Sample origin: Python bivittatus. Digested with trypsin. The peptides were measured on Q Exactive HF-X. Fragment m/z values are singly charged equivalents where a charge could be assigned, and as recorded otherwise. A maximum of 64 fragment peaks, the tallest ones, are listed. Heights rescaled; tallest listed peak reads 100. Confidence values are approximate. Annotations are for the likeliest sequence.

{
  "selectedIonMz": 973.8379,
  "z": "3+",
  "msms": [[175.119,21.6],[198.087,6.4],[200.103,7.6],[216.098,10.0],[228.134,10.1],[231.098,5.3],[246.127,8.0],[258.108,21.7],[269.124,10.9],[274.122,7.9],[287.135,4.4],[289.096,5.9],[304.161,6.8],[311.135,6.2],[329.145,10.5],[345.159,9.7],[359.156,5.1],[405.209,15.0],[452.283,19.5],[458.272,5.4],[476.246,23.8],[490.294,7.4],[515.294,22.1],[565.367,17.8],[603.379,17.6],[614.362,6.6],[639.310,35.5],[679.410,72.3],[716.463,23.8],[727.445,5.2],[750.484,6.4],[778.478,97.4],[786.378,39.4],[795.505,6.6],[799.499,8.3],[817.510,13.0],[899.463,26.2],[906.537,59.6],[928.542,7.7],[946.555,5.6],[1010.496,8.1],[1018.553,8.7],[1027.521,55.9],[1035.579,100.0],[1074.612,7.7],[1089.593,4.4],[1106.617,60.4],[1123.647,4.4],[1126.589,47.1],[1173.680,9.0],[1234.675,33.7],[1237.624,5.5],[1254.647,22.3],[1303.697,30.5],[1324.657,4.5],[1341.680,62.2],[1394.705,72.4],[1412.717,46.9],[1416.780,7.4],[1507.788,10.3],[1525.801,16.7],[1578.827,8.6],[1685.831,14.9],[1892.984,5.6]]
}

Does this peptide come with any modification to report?
Yes, namely a TMTpro tag on the N-terminus and carbamidomethylation on C9.

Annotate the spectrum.
175.119 → y1 +R
304.161 → y2 +E
405.209 → y3 +T
476.246 → y4 +A
639.310 → y5 +Y
786.378 → y6 +F
899.463 → y7 +L
1027.521 → y8 +Q
1126.589 → y9 +V
1254.647 → y10 +Q
1341.680 → y11 +S
1412.717 → y12 +A
1525.801 → y13 +L
1685.831 → y14 +C[Carbamidomethyl]
452.283 → b1 +[TMTpro]-F
565.367 → b2 +L
679.410 → b3 +N
778.478 → b4 +V
906.537 → b5 +Q
1035.579 → b6 +E
1106.617 → b7 +A
1234.675 → b8 +Q
1394.705 → b9 +C[Carbamidomethyl]
1507.788 → b10 +L
1578.827 → b11 +A
1892.984 → b14 +SQV
287.135 → y2-NH3
1010.496 → y8-NH3
1237.624 → y10-NH3
1324.657 → y11-NH3
1018.553 → b6-NH3
1089.593 → b7-NH3
750.484 → a4
198.087 → int. SQ-H2O
200.103 → int. AQ
216.098 → int. SQ
228.134 → int. LN
231.098 → int. TE
246.127 → int. C[Carbamidomethyl]L-CO
258.108 → int. QE
274.122 → int. C[Carbamidomethyl]L
289.096 → int. QC[Carbamidomethyl]
311.135 → int. FY
329.145 → int. QEA
345.159 → int. C[Carbamidomethyl]LA

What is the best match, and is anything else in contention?
1. [TMTpro]-FLNVQEAQC[Carbamidomethyl]LASQVQLFYATER, probability 99%

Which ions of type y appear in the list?
y1, y2, y3, y4, y5, y6, y7, y8, y9, y10, y11, y12, y13 and y14.

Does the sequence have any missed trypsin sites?
No missed sites.